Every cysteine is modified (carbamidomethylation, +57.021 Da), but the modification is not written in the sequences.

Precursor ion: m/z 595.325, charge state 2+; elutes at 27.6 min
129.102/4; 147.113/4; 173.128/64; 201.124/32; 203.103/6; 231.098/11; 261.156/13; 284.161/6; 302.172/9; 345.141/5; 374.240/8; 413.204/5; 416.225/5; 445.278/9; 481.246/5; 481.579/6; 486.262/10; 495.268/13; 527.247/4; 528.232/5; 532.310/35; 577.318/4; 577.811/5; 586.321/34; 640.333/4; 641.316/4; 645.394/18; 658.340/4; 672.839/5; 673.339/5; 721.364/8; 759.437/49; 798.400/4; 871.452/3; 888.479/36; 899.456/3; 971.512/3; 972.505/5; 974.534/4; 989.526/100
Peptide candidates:
#1 SLTENLSALNK	very strong
Modifications: none
Chemical formula: C50H88N14O19
Species: Ferrimicrobium acidiphilum
Fragment matches: {"y1-H2O": 129.102, "y1": 147.113, "a2": 173.128, "b2": 201.124, "int(TE-CO)": 203.103, "int(TE)": 231.098, "y2": 261.156, "b3-H2O": 284.161, "b3": 302.172, "int(TEN)": 345.141, "y3": 374.240, "b4-H2O": 413.204, "y4": 445.278, "y9-H2O^2": 486.262, "y9^2": 495.268, "b5-H2O": 527.247, "b5-NH3": 528.232, "y5": 532.310, "prec-H2O^2": 586.321, "b6-H2O": 640.333, "b6-NH3": 641.316, "y6": 645.394, "b6": 658.340, "y7": 759.437, "b8-H2O": 798.400, "y8-NH3": 871.452, "y8": 888.479, "y9-H2O": 971.512, "y9-NH3": 972.505, "y9": 989.526}

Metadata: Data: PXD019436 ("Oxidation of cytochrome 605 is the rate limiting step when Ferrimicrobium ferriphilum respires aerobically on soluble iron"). Organism(s): Ferrimicrobium acidiphilum DSM 19497. Proteins were proteolysed with trypsin. Which instrument and fragmentation? Orbitrap Fusion and HCD.